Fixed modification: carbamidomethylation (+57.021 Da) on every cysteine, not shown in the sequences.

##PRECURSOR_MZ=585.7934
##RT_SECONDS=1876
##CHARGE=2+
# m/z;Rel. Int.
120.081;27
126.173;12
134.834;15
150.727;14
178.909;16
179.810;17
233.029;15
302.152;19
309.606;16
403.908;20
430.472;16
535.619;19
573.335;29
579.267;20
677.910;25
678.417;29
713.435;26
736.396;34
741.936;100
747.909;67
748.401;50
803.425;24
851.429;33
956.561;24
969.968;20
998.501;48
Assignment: ATFDYAVIDR (highly likely, 90%)
Modifications: none
Monoisotopic mass: 1169.5717 Da
Precursor error: +0.5 ppm
Share of listed intensity explained: 26%
Bond coverage: 4 of 9
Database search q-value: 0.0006
Source protein: Putative dihydroneopterin aldolase (folB, A0A0D8FUL9)
Position in protein: 49-58
Residues the ladder does not order: A1-T2, A6-R10
Explained peaks: immonium F at 120.08; b3-H2O at 302.15; y5 at 573.34; y6 at 736.40; y7 at 851.43; y8 at 998.50

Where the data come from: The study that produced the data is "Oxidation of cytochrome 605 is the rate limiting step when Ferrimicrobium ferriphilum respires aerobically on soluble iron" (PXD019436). Sample from Ferrimicrobium acidiphilum DSM 19497. Recorded for this sample: strain: DSM 19497; material: cells. Peptides were produced with trypsin as the protease. Data were collected with HCD fragmentation on Orbitrap Fusion.